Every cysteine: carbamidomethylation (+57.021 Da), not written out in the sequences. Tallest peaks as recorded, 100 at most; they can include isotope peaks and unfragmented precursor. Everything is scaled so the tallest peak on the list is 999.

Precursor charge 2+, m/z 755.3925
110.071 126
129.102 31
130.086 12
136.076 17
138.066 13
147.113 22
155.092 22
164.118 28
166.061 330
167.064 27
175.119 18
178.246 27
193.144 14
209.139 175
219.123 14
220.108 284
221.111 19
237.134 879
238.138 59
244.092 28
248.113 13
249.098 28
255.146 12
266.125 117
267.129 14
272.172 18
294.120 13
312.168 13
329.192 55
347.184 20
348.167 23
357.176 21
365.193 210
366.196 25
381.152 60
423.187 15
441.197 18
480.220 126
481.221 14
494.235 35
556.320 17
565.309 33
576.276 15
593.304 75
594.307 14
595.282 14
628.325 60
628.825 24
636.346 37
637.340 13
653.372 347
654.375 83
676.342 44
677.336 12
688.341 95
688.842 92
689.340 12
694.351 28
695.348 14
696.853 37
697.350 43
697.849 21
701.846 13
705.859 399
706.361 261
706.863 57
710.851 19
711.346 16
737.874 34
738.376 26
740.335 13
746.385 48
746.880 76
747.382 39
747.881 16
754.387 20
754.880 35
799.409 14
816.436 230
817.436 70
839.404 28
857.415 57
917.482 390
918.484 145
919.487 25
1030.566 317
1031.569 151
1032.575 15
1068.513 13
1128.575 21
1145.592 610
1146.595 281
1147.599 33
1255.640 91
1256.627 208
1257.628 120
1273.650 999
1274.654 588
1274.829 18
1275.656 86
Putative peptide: VHQDLTYPNIGPR, probability 99%
Monoisotopic mass: 1508.7736 Da
Precursor mass error: -2.1 ppm
Backbone bonds with an ion: 12 of 12
Explained peaks:
110.071 H immonium
136.076 Y immonium
175.119 y1+
209.139 a2+
219.123 b2-H2O+
237.134 b2+
238.138 b2+ iso1
244.092 internal QD
255.146 y2-NH3+
266.125 internal HQ
267.129 internal HQ iso1
272.172 y2+
312.168 y3-NH3+
329.192 y3+
347.184 b3-H2O+
348.167 b3-NH3+
357.176 internal QDL
365.193 b3+
366.196 b3+ iso1
381.152 internal HQD
480.220 b4+
481.221 b4+ iso1
494.235 internal HQDL
556.320 y5+
565.309 a5+
576.276 b5-NH3+
593.304 b5+
594.307 b5+ iso1
628.325 y11-H2O++
628.825 y11-H2O++ iso1
636.346 y6-NH3+
653.372 y6+
654.375 y6+ iso1
676.342 b6-H2O+
694.351 b6+
696.853 y12-H2O++
697.350 y12-NH3++
697.849 y12-NH3++ iso1
705.859 y12++
706.361 y12++ iso1
706.863 y12++ iso2
746.385 p-H2O++
746.880 p-NH3++
747.382 p-NH3++ iso1
747.881 p-NH3++ iso2
799.409 y7-NH3+
816.436 y7+
817.436 y7+ iso1
839.404 b7-H2O+
857.415 b7+
917.482 y8+
918.484 y8+ iso1
919.487 y8+ iso2
1030.566 y9+
1031.569 y9+ iso1
1032.575 y9+ iso2
1068.513 b9+
1128.575 y10-NH3+
1145.592 y10+
1146.595 y10+ iso1
1147.599 y10+ iso2
1255.640 y11-H2O+
1256.627 y11-NH3+
1257.628 y11-NH3+ iso1
1273.650 y11+
1274.654 y11+ iso1
1275.656 y11+ iso2

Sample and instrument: This sample is of Prevotella intermedia ATCC 25611 = DSM 20706 origin. Cells lysed and fractionated; SDS-PAGE into 12 gel segments, in-gel trypsin digestion; Dionex UHPLC with Orbitrap Fusion Lumos, FAIMS, HCD/CID/ETD/EThcD. Conditions of this sample: strain: ATCC 25611. The proteins had been digested by trypsin. The mass spectrometer used for acquisition was Orbitrap Fusion Lumos.